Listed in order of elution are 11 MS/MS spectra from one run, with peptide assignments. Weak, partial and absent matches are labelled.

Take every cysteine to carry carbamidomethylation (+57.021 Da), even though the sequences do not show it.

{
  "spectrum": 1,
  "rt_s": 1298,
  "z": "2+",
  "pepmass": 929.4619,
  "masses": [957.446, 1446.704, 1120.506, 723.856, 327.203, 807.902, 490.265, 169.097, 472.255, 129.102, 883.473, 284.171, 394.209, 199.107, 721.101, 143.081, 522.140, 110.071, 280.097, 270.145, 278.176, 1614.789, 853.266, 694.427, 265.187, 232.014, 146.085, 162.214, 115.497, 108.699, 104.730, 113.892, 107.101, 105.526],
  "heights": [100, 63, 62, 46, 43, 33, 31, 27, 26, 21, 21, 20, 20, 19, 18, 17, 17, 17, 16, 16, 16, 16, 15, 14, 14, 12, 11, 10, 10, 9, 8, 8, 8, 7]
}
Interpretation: AATPAPTKYPMAGETSHK
Estimated confidence: fairly high
Formula: C81H128N22O26S
Calculated mass: 1856.9091 Da
Mass error: +0.1 ppm
Explained intensity: 75%
Order not fixed by the main ion series: P4-A5, P6-K8, P10-E14, T15-S16, H17-K18
Assigned peaks: Imm-H (110.071), y1-H2O (129.102), b2 (143.081), internal PA (169.097), internal TP (199.107), internal ATP (270.145), y2 (284.171), internal PTK (327.203), b5-H2O (394.209), y4 (472.255), internal PTKY (490.265), y13²⁺ (723.856), y15²⁺ (807.902), b9-H2O (883.473), y9 (957.446), y10 (1120.506), y13 (1446.704), y15 (1614.789)

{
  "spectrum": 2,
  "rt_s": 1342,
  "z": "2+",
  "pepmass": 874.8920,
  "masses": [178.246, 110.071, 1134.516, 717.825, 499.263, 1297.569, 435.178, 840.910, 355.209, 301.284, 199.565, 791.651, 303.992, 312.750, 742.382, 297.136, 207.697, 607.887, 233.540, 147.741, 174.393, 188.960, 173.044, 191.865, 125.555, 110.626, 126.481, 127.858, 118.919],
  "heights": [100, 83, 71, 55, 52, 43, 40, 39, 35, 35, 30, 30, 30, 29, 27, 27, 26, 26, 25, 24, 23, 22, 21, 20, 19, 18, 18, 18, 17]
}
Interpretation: QWHYYNDGSVSGHAK
Estimated confidence: fairly high
Formula: C78H105N23O24
Calculated mass: 1747.7703 Da
Mass error: -0.5 ppm
Explained intensity: 43%
Order not fixed by the main ion series: Q1-W2, Y5-D7, G8-V10, S11-G12, H13-K15
Assigned peaks: Imm-H (110.071), b2-H2O (297.136), y3 (355.209), b3-NH3 (435.178), y5 (499.263), y13²⁺ (717.825), y8 (742.382), y11 (1134.516), y12 (1297.569)

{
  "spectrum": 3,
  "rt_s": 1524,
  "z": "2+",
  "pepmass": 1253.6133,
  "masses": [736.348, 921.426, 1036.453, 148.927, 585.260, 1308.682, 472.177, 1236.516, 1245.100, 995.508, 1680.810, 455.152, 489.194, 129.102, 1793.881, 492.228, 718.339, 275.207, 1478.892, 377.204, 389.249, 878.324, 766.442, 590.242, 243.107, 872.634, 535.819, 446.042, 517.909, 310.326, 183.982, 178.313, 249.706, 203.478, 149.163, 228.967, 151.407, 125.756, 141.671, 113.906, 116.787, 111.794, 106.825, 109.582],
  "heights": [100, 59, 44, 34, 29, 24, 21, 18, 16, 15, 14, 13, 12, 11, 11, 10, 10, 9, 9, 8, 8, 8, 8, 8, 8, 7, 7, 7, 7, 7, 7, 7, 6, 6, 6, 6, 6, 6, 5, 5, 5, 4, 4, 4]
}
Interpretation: DNQNIQIEQDGQKNDYTLNKK
Estimated confidence: fairly high
Formula: C104H168N32O40
Calculated mass: 2505.2096 Da
Mass error: +1.0 ppm
Explained intensity: 29%
Order not fixed by the main ion series: D1-N4, E8-D10, G11-K13, N14-D15, Y16-L18
Assigned peaks: y1-H2O (129.102), y2 (275.207), y3 (389.249), b4-NH3 (455.152), b4 (472.177), b5 (585.260), y6 (766.442), y8 (995.508), parent-NH3²⁺ (1245.100), y11 (1308.682), y14 (1680.810), y15 (1793.881)

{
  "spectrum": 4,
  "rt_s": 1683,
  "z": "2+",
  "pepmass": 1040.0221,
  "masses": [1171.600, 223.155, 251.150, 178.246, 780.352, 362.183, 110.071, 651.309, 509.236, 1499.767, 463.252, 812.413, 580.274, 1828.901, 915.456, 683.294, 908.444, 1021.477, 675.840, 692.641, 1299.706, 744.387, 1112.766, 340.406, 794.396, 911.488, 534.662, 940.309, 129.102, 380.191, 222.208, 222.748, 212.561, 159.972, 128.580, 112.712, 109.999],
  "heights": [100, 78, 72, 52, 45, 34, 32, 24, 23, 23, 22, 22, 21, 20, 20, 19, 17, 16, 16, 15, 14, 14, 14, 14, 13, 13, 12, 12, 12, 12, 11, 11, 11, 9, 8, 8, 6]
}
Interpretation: HIEEAAEKPYVTFTTSQK
Estimated confidence: high
Formula: C93H143N23O31
Calculated mass: 2078.0320 Da
Mass error: -1.1 ppm
Explained intensity: 71%
Order not fixed by the main ion series: H1-I2, P9-Y10, T12-T14, T15-K18
Assigned peaks: Imm-H (110.071), y1-H2O (129.102), a2 (223.155), b2 (251.150), b3-H2O (362.183), b3 (380.191), y4 (463.252), b4 (509.236), b5 (580.274), b6 (651.309), b12-H2O²⁺ (675.840), b7 (780.352), y7-H2O (794.396), y7 (812.413), b8 (908.444), y8 (911.488), y10 (1171.600), y11 (1299.706), y13 (1499.767), y16 (1828.901)

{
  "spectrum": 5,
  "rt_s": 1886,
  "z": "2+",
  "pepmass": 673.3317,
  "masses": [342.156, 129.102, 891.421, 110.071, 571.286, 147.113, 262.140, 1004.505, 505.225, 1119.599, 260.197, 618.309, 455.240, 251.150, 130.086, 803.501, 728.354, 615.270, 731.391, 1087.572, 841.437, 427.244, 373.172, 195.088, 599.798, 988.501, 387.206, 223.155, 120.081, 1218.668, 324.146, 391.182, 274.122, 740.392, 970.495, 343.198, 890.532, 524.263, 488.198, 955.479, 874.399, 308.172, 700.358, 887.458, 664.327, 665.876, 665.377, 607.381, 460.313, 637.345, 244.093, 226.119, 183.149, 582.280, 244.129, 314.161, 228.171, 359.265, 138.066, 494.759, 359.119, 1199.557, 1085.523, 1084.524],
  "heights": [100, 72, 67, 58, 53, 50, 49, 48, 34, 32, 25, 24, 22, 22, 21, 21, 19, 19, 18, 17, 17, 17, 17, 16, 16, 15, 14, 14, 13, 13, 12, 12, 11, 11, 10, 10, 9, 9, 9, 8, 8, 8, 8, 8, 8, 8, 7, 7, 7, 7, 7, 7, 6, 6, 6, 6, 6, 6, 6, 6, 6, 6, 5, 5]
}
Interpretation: FGHLCLLNEDK
Estimated confidence: high
Formula: C59H92N16O18S
Calculated mass: 1344.6496 Da
Mass error: -0.6 ppm
Explained intensity: 79%
Order not fixed by the main ion series: none
Assigned peaks: Imm-H (110.071), Imm-F (120.081), y1-H2O (129.102), y1-NH3 (130.086), y1 (147.113), internal GH (195.088), internal HL-CO (223.155), internal NE (244.093), y2-H2O (244.129), internal HL (251.150), y2 (262.140), internal LC (274.122), internal GHL (308.172), a3 (314.161), b3-H2O (324.146), b3 (342.156), internal NED (359.119), y3-H2O (373.172), internal LCL (387.206), y3 (391.182), a4 (427.244), b4 (455.240), y4-NH3 (488.198), y4 (505.225), internal HLCL (524.263), y9²⁺ (571.286), y10²⁺ (599.798), b5 (615.270), y5 (618.309), parent-H2O²⁺ (664.327), a6 (700.358), b6 (728.354), y6 (731.391), b7 (841.437), y7-NH3 (874.399), y7 (891.421), b8 (955.479), y8 (1004.505), b9 (1084.524), b9+i (1085.523), b10 (1199.557)
Apparently also in the isolation window: KVDNSPVFTVIK, 2+, precursor 673.89. Ions: b2 (228.171), y2 (260.197), b3 (343.198), y3 (359.265), y4 (460.313), y5 (607.381), b7 (740.392), y7 (803.501), b8 (887.458), y8 (890.532), b10 (1087.572), y10 (1119.599), y11 (1218.668)

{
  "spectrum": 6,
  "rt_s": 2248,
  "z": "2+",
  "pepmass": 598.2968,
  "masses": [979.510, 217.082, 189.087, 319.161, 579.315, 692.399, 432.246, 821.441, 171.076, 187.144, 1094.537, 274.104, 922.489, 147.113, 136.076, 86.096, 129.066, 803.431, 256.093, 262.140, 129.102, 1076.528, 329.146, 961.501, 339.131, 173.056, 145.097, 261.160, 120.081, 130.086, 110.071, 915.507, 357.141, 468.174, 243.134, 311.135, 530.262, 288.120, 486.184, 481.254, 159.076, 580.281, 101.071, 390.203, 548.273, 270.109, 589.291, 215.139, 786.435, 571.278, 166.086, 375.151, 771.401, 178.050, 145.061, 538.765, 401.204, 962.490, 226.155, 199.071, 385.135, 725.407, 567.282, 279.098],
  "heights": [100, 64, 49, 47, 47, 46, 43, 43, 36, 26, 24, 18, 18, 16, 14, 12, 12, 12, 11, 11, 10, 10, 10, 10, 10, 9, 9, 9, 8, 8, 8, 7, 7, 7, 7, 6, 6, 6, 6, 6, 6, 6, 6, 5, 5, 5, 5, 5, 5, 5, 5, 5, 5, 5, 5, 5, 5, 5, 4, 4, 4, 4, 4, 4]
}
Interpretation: TDGTELFLGDK
Estimated confidence: high
Formula: C52H82N12O20
Calculated mass: 1194.5768 Da
Mass error: +1.9 ppm
Explained intensity: 77%
Order not fixed by the main ion series: none
Assigned peaks: Imm-L/I (86.096), Imm-F (120.081), y1-H2O (129.102), y1-NH3 (130.086), internal DG-CO (145.061), y1 (147.113), internal GT (159.076), internal DG (173.056), a2 (189.087), b2-H2O (199.071), internal EL-CO (215.139), b2 (217.082), internal EL (243.134), b3-H2O (256.093), internal LF (261.160), y2 (262.140), internal GTE-H2O (270.109), b3 (274.104), internal GTE (288.120), y3 (319.161), b4-H2O (357.141), b4 (375.151), internal ELF (390.203), internal GTEL (401.204), y4 (432.246), y9-H2O²⁺ (481.254), b5-H2O (486.184), y10-H2O²⁺ (538.765), y5 (579.315), parent-H2O²⁺ (589.291), y6 (692.399), y7-H2O (803.431), y7 (821.441), y8 (922.489), y9-H2O (961.501), y9-NH3 (962.490), y9 (979.510), y10-H2O (1076.528), y10 (1094.537)

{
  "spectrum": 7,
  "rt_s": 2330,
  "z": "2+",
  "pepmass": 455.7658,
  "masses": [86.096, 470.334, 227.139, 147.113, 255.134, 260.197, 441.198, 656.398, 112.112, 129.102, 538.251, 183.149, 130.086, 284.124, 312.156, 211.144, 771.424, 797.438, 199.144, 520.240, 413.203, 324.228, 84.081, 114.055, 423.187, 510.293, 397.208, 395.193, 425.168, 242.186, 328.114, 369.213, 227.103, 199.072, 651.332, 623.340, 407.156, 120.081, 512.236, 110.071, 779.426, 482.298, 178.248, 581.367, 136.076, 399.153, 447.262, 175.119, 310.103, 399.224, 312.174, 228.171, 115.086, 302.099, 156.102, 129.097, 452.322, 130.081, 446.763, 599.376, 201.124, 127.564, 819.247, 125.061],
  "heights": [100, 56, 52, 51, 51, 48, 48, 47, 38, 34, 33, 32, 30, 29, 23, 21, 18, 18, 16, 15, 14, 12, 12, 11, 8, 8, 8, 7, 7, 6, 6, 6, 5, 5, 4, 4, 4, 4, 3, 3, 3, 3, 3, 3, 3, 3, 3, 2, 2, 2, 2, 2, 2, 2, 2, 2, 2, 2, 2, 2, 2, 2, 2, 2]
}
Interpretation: [-17.0265]-QTVEPLIK
Estimated confidence: high
Formula: C42H71N9O13
Calculated mass: 909.5171 Da
Mass error: -0.1 ppm
Explained intensity: 60%
Species: Prevotella intermedia
Order not fixed by the main ion series: Q1-V3
Assigned peaks: Imm-K-NH3 (84.081), Imm-L/I (86.096), y1-H2O (129.102), y1-NH3 (130.086), y1 (147.113), internal PL-CO (183.149), internal TV (201.124), internal PL (211.144), internal EP (227.103), y2-H2O (242.186), y2 (260.197), b3 (312.156), internal PLI (324.228), a4 (413.203), b4-H2O (423.187), b4 (441.198), parent-H2O²⁺ (446.763), y4-H2O (452.322), y4 (470.334), b5-H2O (520.240), b5 (538.251), y5-H2O (581.367), y5 (599.376), a6 (623.340), b6 (651.332)

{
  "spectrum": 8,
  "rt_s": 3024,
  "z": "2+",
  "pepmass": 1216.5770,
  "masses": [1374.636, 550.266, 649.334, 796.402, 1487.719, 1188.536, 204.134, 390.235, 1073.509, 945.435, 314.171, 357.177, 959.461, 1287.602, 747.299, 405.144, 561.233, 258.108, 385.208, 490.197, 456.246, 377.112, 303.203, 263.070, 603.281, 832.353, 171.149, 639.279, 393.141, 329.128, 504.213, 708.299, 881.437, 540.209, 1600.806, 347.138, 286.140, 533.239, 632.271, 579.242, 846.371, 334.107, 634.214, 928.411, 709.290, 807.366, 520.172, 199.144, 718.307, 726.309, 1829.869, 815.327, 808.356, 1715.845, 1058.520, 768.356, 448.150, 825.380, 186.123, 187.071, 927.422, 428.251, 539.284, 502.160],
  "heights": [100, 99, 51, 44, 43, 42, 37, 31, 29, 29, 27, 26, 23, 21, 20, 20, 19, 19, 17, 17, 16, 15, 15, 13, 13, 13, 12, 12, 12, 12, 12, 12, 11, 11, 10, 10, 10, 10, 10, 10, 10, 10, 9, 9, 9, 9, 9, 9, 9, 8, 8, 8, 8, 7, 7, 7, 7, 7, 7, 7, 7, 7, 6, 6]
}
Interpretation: VVDAAM[+15.9949]DNLISVDNYFVCSVGK
Estimated confidence: high
Formula: C105H166N26O36S2
Calculated mass: 2431.1399 Da
Mass error: -0.2 ppm
Explained intensity: 84%
Order not fixed by the main ion series: G21-K22
Assigned peaks: a2 (171.149), y2-H2O (186.123), internal DA (187.071), b2 (199.144), y2 (204.134), internal DAA (258.108), internal M[+15.9949]D (263.070), internal VDA (286.140), y3 (303.203), b3 (314.171), internal VCS-H2O (329.128), internal AM[+15.9949]D (334.107), internal VCS (347.138), internal VDAA (357.177), internal M[+15.9949]DN (377.112), b4 (385.208), y4 (390.235), internal DNY (393.141), internal DAAM[+15.9949] (405.144), a5 (428.251), internal AM[+15.9949]DN (448.150), b5 (456.246), internal M[+15.9949]DNL (490.197), y5-NH3 (533.239), b6-CH4SO (539.284), internal DNYF (540.209), y5 (550.266), b6 (603.281), y6 (649.334), b7 (718.307), b8-CH4SO (768.356), y7 (796.402), b8-NH3 (815.327), b8 (832.353), b9-CH4SO (881.437), b9-H2O (927.422), b9-NH3 (928.411), b9 (945.435), y8 (959.461), b10 (1058.520), y9 (1073.509), y10 (1188.536), y11 (1287.602), y12 (1374.636), y13 (1487.719), y14 (1600.806), y16 (1829.869)

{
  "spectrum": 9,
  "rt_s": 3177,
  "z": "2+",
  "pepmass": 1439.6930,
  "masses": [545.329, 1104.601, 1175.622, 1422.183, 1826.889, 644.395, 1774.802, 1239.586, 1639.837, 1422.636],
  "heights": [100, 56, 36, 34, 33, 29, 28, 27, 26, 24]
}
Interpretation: YEIYVQAWDAAETYADM[+15.9949]VVVPVTTK
Estimated confidence: low
Assigned peaks: y5 (545.329), y6 (644.395), y10 (1104.601), y11 (1175.622), b10 (1239.586), b12-NH3 (1422.636), y15 (1639.837), b15 (1774.802)

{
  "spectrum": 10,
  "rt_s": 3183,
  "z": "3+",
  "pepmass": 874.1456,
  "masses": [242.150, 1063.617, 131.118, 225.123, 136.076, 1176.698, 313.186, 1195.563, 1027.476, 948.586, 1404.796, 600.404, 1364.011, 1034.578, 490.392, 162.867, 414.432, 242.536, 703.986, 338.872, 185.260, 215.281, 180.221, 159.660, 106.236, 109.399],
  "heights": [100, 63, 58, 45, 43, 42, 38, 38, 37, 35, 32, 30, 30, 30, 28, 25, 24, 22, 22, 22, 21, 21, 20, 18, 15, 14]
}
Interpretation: LQAFDQVITAEDLIDGKYLLVQK
Estimated confidence: fairly high
Formula: C120H194N28O37
Calculated mass: 2619.4160 Da
Mass error: -0.4 ppm
Explained intensity: 49%
Species: Prevotella intermedia
Order not fixed by the main ion series: L1-Q2, F4-E11, D12-L13, G16-Y18, L19-K23
Assigned peaks: Imm-Y (136.076), b2-NH3 (225.123), b2 (242.150), b3 (313.186), y5 (600.404), y8 (948.586), y9 (1063.617), y10 (1176.698), y12 (1404.796)

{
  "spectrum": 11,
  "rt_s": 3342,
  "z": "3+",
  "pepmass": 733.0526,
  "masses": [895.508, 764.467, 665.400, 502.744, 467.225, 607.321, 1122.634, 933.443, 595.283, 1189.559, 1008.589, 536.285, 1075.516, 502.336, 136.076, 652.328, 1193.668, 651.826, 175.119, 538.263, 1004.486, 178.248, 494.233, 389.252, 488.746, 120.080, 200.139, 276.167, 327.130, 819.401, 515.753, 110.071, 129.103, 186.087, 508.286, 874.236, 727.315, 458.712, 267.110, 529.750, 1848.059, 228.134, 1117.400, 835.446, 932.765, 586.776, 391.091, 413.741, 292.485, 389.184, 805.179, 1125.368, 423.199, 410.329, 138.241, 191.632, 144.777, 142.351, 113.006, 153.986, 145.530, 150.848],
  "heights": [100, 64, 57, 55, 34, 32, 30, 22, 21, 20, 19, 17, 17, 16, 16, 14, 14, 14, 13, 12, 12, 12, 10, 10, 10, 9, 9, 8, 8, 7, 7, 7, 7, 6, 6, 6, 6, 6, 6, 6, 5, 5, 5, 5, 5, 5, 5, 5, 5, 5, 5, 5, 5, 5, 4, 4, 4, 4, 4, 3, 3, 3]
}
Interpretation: LGDHIAPDNAANLMVYLLTR
Estimated confidence: high
Formula: C97H157N27O29S
Calculated mass: 2196.1361 Da
Mass error: -0.1 ppm
Explained intensity: 83%
Order not fixed by the main ion series: L1-H4, P7-D8
Assigned peaks: Imm-H (110.071), Imm-Y (136.076), y1 (175.119), internal NA (186.087), internal NL-CO (200.139), internal NL (228.134), y2 (276.167), internal PDN (327.130), y3 (389.252), b4 (423.199), b9-NH3²⁺ (458.712), b9²⁺ (467.225), b10-NH3²⁺ (494.233), y4 (502.336), b10²⁺ (502.744), a5 (508.286), b11-NH3²⁺ (529.750), b5 (536.285), b11²⁺ (538.263), b12-NH3²⁺ (586.776), b12²⁺ (595.283), b6 (607.321), b13²⁺ (651.826), b13²⁺+i (652.328), y5 (665.400), y6 (764.467), b8 (819.401), y7 (895.508), b9 (933.443), b10 (1004.486), y8 (1008.589), b11 (1075.516), y9 (1122.634), b12 (1189.559), y10 (1193.668)

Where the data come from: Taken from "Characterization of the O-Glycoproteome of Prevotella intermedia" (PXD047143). The sample was obtained from Prevotella intermedia ATCC 25611 = DSM 20706. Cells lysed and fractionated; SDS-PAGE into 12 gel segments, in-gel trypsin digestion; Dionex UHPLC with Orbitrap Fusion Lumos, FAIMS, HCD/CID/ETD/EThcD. Sample details: strain: ATCC 25611. The peptides come from proteins digested with trypsin. Mass spectrometer: Orbitrap Fusion Lumos.